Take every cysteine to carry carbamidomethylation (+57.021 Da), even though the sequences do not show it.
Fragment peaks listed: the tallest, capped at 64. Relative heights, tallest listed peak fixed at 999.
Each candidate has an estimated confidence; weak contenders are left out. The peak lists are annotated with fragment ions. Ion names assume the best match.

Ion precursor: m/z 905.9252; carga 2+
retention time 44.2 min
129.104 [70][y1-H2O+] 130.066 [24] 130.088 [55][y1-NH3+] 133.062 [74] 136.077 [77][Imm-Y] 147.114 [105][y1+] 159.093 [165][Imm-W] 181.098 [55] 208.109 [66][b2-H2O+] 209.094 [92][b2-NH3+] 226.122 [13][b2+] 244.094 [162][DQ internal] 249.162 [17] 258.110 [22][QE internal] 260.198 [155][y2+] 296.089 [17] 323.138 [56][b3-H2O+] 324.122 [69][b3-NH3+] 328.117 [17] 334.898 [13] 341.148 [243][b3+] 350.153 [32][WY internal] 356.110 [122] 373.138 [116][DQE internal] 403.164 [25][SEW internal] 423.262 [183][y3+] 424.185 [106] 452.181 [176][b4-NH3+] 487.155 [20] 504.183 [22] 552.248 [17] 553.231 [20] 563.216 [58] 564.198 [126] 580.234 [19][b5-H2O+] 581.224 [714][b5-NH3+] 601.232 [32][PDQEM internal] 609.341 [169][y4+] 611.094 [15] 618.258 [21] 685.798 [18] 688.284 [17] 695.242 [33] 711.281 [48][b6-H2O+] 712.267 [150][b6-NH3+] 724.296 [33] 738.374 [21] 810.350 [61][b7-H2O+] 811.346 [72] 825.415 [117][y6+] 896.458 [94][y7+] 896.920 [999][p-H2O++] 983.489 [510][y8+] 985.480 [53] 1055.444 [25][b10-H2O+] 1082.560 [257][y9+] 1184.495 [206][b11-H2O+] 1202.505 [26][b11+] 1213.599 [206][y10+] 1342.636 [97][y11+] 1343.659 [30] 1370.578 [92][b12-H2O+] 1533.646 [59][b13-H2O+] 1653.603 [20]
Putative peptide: QPDQEMVSASEWYLK
Posterior probability: 0.99
Lower-ranked matches: none
Modifications: none
Intensity explained: 85%
Backbone bonds with an ion: 12 of 14
Protein's organism: Homo sapiens

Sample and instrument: Biological source: Homo sapiens. The technique used to fragment the peptides was HCD.